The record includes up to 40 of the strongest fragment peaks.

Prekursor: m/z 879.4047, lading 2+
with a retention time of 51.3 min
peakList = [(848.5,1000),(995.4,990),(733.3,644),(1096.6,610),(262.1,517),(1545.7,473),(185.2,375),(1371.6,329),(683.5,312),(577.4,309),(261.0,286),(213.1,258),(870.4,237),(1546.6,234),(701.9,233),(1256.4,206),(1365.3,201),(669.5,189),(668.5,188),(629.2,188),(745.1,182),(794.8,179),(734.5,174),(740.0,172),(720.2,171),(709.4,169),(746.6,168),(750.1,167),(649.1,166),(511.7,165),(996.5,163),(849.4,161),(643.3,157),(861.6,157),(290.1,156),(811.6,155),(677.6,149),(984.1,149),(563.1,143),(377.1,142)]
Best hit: VLSSDC(pam)SFDGVSIDSR - 75% / something unlisted - 25%
Measured neutral mass: 1756.795 Da
Fragment assignments: 185.2 (a2), 213.1 (b2), 262.1 (y2), 377.1 (y3), 577.4 (y5), 629.2 (y11++), 733.3 (y7), 734.5 (y7 iso1), 848.5 (y8), 849.4 (y8 iso1), 870.4 (precursor-H2O++), 995.4 (y9), 996.5 (y9 iso1), 1256.4 (y11), 1371.6 (y12), 1545.7 (y14), 1546.6 (y14 iso1)

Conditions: The sample was digested using trypsin. Setup: Orbitrap Fusion, HCD. Fragment masses are of low resolution, good to about 0.5 m/z.